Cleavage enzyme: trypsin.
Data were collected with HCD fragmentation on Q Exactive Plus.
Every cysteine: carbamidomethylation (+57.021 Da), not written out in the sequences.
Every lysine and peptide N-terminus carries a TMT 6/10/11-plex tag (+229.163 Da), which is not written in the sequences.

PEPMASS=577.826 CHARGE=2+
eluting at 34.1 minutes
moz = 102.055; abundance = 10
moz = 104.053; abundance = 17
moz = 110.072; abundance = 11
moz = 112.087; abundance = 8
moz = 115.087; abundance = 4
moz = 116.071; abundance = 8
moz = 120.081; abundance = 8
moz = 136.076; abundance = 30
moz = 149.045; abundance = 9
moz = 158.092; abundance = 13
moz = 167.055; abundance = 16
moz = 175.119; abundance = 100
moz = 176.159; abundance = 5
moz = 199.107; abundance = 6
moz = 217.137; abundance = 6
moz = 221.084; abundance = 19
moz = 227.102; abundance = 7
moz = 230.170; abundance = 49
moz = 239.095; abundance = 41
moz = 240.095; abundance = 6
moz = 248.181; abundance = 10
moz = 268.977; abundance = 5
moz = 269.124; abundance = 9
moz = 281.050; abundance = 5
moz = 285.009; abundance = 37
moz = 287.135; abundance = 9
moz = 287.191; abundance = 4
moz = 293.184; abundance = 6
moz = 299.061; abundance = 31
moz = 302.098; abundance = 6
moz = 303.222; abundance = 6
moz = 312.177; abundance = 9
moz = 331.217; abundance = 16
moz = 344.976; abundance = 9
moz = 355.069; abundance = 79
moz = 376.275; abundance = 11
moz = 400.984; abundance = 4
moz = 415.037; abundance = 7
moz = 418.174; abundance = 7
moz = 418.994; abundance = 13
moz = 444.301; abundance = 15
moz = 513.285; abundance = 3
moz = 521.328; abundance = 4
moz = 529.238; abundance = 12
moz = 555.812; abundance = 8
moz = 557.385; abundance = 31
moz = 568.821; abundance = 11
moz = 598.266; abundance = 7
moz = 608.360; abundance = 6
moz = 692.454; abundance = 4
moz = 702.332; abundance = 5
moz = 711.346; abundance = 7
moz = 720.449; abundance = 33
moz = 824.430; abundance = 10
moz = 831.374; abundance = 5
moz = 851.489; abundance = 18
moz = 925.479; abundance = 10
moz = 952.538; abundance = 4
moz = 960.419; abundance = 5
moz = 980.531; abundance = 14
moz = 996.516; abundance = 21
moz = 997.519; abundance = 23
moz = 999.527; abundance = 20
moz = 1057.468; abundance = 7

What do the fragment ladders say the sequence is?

The precursor at m/z 577.826, charge 2+, has a neutral mass of 1153.637 Da.

y series (read from the C-terminus; start 19.018, water plus a proton):
y1 175.119: +156.101 = R
y? 598.266: +423.147 = residues left unassigned
y? 711.346: +113.080 = L/I
y? 824.430: +113.084 = L/I
Step from the final y ion to the whole peptide (MH+): 330.21 = T with the terminal +229.16

b series, N-terminal end first, starting from the mass of a proton (1.007):
b1 331.217: +330.210 = T with the terminal +229.16
b2 444.301: +113.084 = L/I
b3 557.385: +113.084 = L/I
b4 720.449: +163.064 = Y
b5 851.489: +131.040 = M
b6 980.531: +129.042 = E
Gap between the last b ion and the whole peptide (MH+, less water): 156.10 = R

The matching sequence is TLLYMER, which has a calculated mass of 1153.637 Da. These steps cannot tell L from I.

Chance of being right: 99%
Annotation: y1 = 175.119 | tag ion = 230.170 | b4 = 720.449 | b3 = 557.385 | imm Y = 136.076 | b5 = 851.489 | imm M = 104.053 | b1 = 331.217 | b2 = 444.301 | b6 = 980.531 | y1-17 = 158.092 | precursor-18^2 = 568.821 | y6 = 824.430 | imm E = 102.055 | y2-17 = 287.135 | imm R-17 = 112.087 | y3-17 = 418.174 | y5 = 711.346 | y4 = 598.266 | a1 = 303.222 | a6 = 952.538 | a4 = 692.454